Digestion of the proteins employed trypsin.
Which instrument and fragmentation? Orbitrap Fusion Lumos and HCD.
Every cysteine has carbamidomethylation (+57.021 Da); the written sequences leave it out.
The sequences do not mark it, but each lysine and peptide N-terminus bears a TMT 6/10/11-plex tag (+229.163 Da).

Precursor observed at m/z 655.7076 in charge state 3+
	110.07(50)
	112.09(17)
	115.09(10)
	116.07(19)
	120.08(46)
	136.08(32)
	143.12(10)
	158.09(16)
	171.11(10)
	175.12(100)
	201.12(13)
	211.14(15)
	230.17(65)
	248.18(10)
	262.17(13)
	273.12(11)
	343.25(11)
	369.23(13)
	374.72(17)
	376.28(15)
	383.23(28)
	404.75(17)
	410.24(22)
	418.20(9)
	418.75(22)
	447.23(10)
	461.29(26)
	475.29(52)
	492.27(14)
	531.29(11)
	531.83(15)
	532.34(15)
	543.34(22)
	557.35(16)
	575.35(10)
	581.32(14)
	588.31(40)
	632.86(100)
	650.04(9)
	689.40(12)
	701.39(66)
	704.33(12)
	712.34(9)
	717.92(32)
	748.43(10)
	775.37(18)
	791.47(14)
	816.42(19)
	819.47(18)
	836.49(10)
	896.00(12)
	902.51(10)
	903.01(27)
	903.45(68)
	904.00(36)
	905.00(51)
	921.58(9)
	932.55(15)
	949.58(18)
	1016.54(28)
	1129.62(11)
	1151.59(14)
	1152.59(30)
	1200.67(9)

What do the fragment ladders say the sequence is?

From precursor m/z 655.7076 and charge 3+, the neutral mass comes to 1964.101 Da.

Beginning at water plus a proton (19.018), read the y ions from the C-terminus:
y1 175.12: +156.10 = R
y3 418.20: +243.08 = perhaps D + Q, or E + N (order unknown)
y4 531.29: +113.09 = L/I
y5 588.31: +57.02 = G
y6 701.39: +113.08 = L/I
y7 816.42: +115.03 = D
y8 903.45: +87.03 = S
y9 1016.54: +113.09 = L/I
y10 1129.62: +113.08 = L/I
y11 1200.67: +71.05 = A
Gap from the last y ion to MH+: 764.44 = an unassigned stretch

b ions: N-terminus first, starting mass one proton (1.007):
b(n) 836.49: +835.48 = an unassigned stretch
b(n) 949.58: +113.09 = L/I

Combined: [764.44]ALLSDLGL[243.08]R. These steps give only the mass of each gap. Read L as L or I.

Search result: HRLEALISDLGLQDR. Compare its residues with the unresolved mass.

- (+229.16)-HRLE: calculated 764.450, observed 764.44
- QD: calculated 243.086, observed 243.08
Peptide mass: 1964.101 Da (calculated).

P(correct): 0.99
Interpreted peaks:
y1+ 175.12
y3+ 418.20
y4+ 531.29
y5+ 588.31
y6+ 701.39
y7+ 816.42
y8+ 903.45
y9+ 1016.54
y10+ 1129.62
y11+ 1200.67
b2++ 262.17
b4++ 383.23
b5+ 836.49
b5++ 418.75
b6+ 949.58
b6++ 475.29
b7++ 531.83
b8++ 575.35
b9++ 632.86
b10++ 689.40
b11++ 717.92
b14++ 896.00
y1-NH3+ 158.09
y2-NH3+ 273.12
b4-NH3+ 748.43
b4-NH3++ 374.72
b5-NH3+ 819.47
b5-NH3++ 410.24
b6-NH3+ 932.55
a6+ 921.58
precursor-NH3+++ 650.04
int LG-CO 143.12
int LG 171.11
int IS 201.12
immonium H 110.07
immonium R-NH3 112.09
tag ion 230.17
b7++ iso1 532.34